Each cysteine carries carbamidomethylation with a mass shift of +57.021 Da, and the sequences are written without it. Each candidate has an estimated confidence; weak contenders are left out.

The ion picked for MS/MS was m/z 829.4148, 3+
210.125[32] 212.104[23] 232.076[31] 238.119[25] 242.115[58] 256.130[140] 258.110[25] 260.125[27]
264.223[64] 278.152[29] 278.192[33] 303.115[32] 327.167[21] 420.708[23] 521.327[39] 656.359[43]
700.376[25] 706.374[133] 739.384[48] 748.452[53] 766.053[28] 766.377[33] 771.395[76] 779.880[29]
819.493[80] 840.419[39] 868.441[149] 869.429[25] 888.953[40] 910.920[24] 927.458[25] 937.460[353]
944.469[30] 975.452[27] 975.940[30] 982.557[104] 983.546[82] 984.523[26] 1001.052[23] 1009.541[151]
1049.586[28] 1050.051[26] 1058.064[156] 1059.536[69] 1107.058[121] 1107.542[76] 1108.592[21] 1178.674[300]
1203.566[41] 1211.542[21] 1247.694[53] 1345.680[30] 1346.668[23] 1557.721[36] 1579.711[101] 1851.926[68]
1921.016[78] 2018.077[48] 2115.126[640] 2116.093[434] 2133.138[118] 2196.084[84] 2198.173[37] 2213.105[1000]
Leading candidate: ATTPPNQGR(+6)PDS(ph)PVYANLQELK(+4)
Estimated confidence: almost certain, 99%
Theoretical neutral mass: 2485.2248 Da
Precursor error: -0.9 ppm
From protein: Rho GTPase-activating protein 12 (ARHGAP12, Q8IWW6)
Location: 229-250
Species: Homo sapiens
Residues the ladder does not order: A1-T3, P4-Q7, G8-D11, P13-V14, N17-L18, Q19-E20, L21-K22
Annotation:
264.223: y2
521.327: y4
748.452: y6
819.493: y7
982.557: y8
1178.674: y10
1345.680: y11
888.953: y15²⁺
2213.105: y19
1107.058: y19²⁺
1247.694: y11-H3PO4
944.469: y16-NH3²⁺
1921.016: y17-H3PO4
2018.077: y18-H3PO4
1009.541: y18-H3PO4²⁺
2115.126: y19-H3PO4
2196.084: y19-NH3
1058.064: y19-H3PO4²⁺
1108.592: y20-H3PO4²⁺
256.130: b3-H2O
212.104: internal PN
258.110: internal QE
656.359: internal PPNQGR(+6)

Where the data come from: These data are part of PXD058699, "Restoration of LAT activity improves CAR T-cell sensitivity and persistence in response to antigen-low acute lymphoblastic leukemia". Taxon: Homo sapiens. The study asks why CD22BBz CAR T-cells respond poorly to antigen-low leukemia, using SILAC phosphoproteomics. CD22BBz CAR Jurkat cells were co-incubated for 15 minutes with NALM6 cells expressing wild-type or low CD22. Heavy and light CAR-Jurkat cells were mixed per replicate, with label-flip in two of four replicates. Protease for the digest: trypsin. The peptides were measured on Q Exactive HF-X. Fragment m/z values are singly charged equivalents where a charge could be assigned, and as recorded otherwise.